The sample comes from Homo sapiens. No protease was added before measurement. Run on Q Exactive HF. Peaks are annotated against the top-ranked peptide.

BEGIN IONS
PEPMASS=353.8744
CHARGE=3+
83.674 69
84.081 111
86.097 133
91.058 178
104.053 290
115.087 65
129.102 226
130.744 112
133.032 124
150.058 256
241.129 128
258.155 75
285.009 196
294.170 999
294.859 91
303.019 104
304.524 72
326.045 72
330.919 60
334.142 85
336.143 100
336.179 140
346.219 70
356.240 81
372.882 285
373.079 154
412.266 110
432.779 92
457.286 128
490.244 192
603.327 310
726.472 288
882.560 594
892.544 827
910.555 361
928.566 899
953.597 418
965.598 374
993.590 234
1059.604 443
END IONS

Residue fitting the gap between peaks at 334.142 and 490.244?
Taking the difference yields 156.102, in agreement with arginine (R), residue mass 156.101.

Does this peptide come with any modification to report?
None.

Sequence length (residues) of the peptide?
9 residues in total.

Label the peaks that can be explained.
y1 150.058 | y3 334.142 | y4 490.244 | y5 603.327 | b2 258.155 | b4 457.286 | b6 726.472 | b7++ 412.266 | b8 910.555 | b2-NH3 241.129 | b8-H2O 892.544 | a8 882.560 | prec 1059.604 | int RAK 356.240 | K-NH3 immonium 84.081 | L/I immonium 86.097 | M immonium 104.053

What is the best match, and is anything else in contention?
TRAKLRPSM
Assignment confidence: 99%
Alternative assignments: none in contention

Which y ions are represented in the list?
y1, y3, y4 and y5.

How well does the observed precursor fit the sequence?
-0.5 ppm, based on a calculated m/z of 353.8746.

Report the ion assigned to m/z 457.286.
m/z 457.286, ion b4, the first 4 residues (TRAK), charge 1+.